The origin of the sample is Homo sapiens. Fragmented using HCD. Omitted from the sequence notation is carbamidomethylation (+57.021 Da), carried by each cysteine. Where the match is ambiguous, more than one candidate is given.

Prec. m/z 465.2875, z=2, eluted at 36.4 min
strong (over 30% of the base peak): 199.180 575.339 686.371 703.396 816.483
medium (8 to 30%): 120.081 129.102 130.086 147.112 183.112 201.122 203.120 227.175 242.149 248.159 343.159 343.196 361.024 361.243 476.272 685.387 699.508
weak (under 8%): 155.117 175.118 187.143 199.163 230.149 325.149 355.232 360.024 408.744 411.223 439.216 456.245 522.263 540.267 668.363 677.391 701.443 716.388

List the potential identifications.
LLQVDLTK (confidence 99%)

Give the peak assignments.
y1 +K at 147.112 | y2 +T at 248.159 | y3 +L at 361.243 | y4 +D at 476.272 | y5 +V at 575.339 | y6 +Q at 703.396 | y7 +L at 816.483 | y7^2 at 408.744 | b2 +LL at 227.175 | b3 +Q at 355.232 | y1-H2O at 129.102 | y1-NH3 at 130.086 | y2-H2O at 230.149 | y6-H2O at 685.387 | y6-NH3 at 686.371 | y6-H2O^2 at 343.196 | a2 at 199.180 | int(LQ) at 242.149 | int(QVD) at 343.159 | int(LQVD) at 456.245

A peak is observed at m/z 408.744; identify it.
Ion: y7^2. m/z: 408.744. Corresponds to the last 7 residues (LQVDLTK), charge 2+.

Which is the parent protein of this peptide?
cAMP-dependent protein kinase catalytic subunit alpha (PRKACA, P17612), residues 273 to 280; number of other genes with the same peptide: 2.

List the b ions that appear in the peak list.
b2 and b3.

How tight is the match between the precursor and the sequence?
m/z (calc) = 465.2869; error = +1.2 ppm.